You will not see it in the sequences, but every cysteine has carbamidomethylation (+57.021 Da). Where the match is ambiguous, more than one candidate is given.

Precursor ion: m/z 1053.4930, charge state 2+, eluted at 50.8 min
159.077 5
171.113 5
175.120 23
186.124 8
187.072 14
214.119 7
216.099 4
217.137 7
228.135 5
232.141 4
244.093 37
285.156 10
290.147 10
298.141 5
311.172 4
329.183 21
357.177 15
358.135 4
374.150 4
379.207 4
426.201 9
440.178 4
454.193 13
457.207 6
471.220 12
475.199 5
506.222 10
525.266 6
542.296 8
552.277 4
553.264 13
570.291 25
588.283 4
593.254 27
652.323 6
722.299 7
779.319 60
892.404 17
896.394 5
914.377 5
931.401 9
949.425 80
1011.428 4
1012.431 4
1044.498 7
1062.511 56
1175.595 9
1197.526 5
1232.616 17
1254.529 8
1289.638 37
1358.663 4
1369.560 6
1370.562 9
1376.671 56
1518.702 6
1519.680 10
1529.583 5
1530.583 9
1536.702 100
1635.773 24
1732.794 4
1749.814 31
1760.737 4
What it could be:
- DAGINVCSGGILGLGESSEDR 99%
Mods: only the fixed ones
Elemental formula: C84H140N26O35S
Calculated monoisotopic mass: 2104.9695 Da
Mass error: +0.9 ppm
Matched intensity: 86%
From protein: biotin synthase (FUG_LOCUS431632, A0A4E9EF55)
Residues: 289-309
Species: Gibberella zeae
Marked peaks:
159.077 5 a2
171.113 5 int. GI
175.120 23 y1
186.124 8 int. NV-CO
187.072 14 b2
214.119 7 int. NV
216.099 4 a3
217.137 7 unassigned
228.135 5 int. IN
232.141 4 unassigned
244.093 37 b3
285.156 10 int. GIN
290.147 10 y2
298.141 5 unassigned
311.172 4 unassigned
329.183 21 a4
357.177 15 b4
358.135 4 unassigned
374.150 4 int. NVC
379.207 4 unassigned
426.201 9 unassigned
440.178 4 unassigned
454.193 13 b5-NH3
457.207 6 unassigned
471.220 12 b5
475.199 5 unassigned
506.222 10 y4
525.266 6 unassigned
542.296 8 a6
552.277 4 b6-H2O
553.264 13 b6-NH3
570.291 25 b6
588.283 4 unassigned
593.254 27 y5
652.323 6 unassigned
722.299 7 y6
779.319 60 y7
892.404 17 y8
896.394 5 unassigned
914.377 5 b10-NH3
931.401 9 b10
949.425 80 y9
1011.428 4 unassigned
1012.431 4 unassigned
1044.498 7 unassigned
1062.511 56 y10
1175.595 9 y11
1197.526 5 unassigned
1232.616 17 y12
1254.529 8 unassigned
1289.638 37 y13
1358.663 4 y14-H2O
1369.560 6 unassigned
1370.562 9 unassigned
1376.671 56 y14
1518.702 6 y15-H2O
1519.680 10 y15-NH3
1529.583 5 unassigned
1530.583 9 unassigned
1536.702 100 y15
1635.773 24 y16
1732.794 4 y17-NH3
1749.814 31 y17
1760.737 4 unassigned

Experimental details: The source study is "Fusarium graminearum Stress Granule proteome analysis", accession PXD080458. The sample material stems from Fusarium graminearum. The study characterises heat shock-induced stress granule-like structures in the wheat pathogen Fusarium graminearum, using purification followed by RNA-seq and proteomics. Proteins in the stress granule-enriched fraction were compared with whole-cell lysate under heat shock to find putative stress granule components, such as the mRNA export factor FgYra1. Recorded for this sample: extract: stress granule-enriched fraction. The protein sample was treated with trypsin for digestion. Instrument | Q Exactive.